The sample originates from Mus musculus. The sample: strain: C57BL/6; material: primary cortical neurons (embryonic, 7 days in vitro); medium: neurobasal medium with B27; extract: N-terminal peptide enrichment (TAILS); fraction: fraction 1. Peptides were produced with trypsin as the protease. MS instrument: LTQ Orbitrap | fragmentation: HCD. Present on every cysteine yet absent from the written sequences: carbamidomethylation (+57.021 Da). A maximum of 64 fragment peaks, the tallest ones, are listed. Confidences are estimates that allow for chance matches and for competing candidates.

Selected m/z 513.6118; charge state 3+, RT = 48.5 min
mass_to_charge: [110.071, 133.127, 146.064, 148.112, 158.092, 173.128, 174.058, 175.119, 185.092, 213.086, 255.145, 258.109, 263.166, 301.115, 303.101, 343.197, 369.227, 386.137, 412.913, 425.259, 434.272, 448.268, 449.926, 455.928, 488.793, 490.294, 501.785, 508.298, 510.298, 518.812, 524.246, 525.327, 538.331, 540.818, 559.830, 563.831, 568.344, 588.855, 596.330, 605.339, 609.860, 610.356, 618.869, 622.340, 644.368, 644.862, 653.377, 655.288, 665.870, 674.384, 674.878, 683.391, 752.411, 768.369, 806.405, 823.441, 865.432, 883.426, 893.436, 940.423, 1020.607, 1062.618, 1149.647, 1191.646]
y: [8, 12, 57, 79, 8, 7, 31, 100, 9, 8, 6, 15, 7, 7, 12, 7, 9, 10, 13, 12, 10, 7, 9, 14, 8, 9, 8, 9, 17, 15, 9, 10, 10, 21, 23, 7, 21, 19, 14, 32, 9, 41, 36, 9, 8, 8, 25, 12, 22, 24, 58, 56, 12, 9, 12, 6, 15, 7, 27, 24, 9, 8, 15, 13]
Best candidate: [Acetyl]-METVQLRNPPRR
How sure: 99%
Mods: acetylation on the N-terminus
Elemental formula: C64H111N23O19S
Share of listed intensity explained: 50%
Cleavages seen: 6 of 11
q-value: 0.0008
Protein match: Serine/threonine-protein kinase 4 (Stk4, Q9JI11)
Residues: 1-12
Organism: Mus musculus
Precursor neutral mass: 1537.814 Da
Annotated peaks: 175.12 = y1+ | 674.88 = y11-NH3++ | 146.06 = a1+ | 683.39 = y11++ | 610.36 = y10-NH3++ | 618.87 = y10++ | 174.06 = b1+ | 674.38 = y11-H2O++ | 559.83 = y9-NH3++ | 568.34 = y9++ | 510.30 = y8-NH3++ | 518.81 = y8++ | 455.93 = y11+++ | 412.91 = y10+++ | 303.10 = b2+ | 525.33 = y4+ | 386.14 = b3-H2O+ | 508.30 = y4-NH3+ | 622.34 = y5-NH3+ | 609.86 = y10-H2O++ | 158.09 = y1-NH3+ | 263.17 = y4++